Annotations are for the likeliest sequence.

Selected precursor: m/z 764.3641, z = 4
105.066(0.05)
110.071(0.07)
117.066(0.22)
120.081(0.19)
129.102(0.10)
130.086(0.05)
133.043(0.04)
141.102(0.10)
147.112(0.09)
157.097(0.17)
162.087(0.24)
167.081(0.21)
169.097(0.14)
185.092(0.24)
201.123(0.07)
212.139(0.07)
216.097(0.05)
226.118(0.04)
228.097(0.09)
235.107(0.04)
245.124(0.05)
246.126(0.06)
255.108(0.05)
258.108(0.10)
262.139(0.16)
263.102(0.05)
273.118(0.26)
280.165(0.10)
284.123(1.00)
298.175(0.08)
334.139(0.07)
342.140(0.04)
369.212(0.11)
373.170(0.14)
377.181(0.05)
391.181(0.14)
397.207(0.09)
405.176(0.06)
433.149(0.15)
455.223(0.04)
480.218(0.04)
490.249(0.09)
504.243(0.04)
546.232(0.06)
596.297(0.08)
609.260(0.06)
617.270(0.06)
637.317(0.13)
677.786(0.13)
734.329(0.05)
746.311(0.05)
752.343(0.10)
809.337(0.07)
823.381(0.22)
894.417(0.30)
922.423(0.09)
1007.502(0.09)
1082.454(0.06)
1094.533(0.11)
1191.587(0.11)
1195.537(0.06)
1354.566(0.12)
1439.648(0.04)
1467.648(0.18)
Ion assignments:
* 147.112 = y1
* 262.139 = y2
* 391.181 = y3
* 490.249 = y4
* 637.317 = y5
* 752.343 = y6
* 823.381 = y7
* 894.417 = y8
* 1007.502 = y9
* 1094.533 = y10
* 1191.587 = y11
* 596.297 = y11^2
* 273.118 = b2
* 433.149 = b3
* 546.232 = b4
* 617.270 = b5
* 746.311 = b6
* 1354.566 = b11
* 677.786 = b11^2
* 1467.648 = b12
* 734.329 = b12^2
* 129.102 = y1-H2O
* 130.086 = y1-NH3
* 373.170 = y3-H2O
* 255.108 = b2-H2O
* 117.066 = a1
* 245.124 = a2
* 1439.648 = a12
* 141.102 = int PA-CO
* 157.097 = int PS-CO
* 167.081 = int PS-H2O
* 169.097 = int PA
* 185.092 = int PS
* 201.123 = int SI
* 235.107 = int DF-CO
* 258.108 = int AAD
* 263.102 = int DF
* 280.165 = int LPS-H2O
* 284.123 = int PAD
* 298.175 = int LPS
* 334.139 = int ADF
* 369.212 = int PSIA
* 397.207 = int IPAD
* 405.176 = int AADF
* 480.218 = int HDNI
* 110.071 = immonium H
* 120.081 = immonium F
* 133.043 = immonium C(cam)
Candidates:
1) (+57.02)-SQC(+57.02)LAEIEHDNIPADLPSIAADFVEDK (likely, 75%)

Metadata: Source species: Rattus norvegicus. Conditions of this sample: method: nanoLC-MS/MS, data-dependent acquisition, label-free. enzyme=trypsin.